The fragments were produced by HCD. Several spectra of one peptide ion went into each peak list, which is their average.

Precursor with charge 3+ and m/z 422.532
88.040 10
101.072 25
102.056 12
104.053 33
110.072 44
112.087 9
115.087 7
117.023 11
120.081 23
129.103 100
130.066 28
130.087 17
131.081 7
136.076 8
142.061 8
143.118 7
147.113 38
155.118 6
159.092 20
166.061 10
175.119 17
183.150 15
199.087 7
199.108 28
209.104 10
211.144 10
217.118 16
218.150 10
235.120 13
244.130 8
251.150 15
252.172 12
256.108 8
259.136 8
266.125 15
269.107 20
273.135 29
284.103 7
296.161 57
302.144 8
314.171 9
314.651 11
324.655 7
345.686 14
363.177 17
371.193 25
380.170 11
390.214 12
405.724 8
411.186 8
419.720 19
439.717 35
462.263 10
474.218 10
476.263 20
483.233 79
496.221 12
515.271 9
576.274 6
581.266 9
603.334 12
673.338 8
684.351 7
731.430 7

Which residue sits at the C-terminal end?
Arginine, symbol R.

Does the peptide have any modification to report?
Modifications to report: none.

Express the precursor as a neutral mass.
M = (m/z − 1.00728) × 3 = 1264.574 Da.

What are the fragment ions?
175.12 y1; 603.33 y6; 345.69 y7++; 439.72 y9++; 483.23 y10++; 576.27 y11++; 515.27 y5-NH3; 673.34 y7-NH3; 284.10 b2-NH3; 273.14 a2; 104.05 imm(M); 112.09 imm(R-NH3); 159.09 imm(W)

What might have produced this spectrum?
NWSGMSASGGRR (confidence 99%)

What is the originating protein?
Mechanosensing system component YbdG (ybdG, P0AAT4), residues 251 to 262.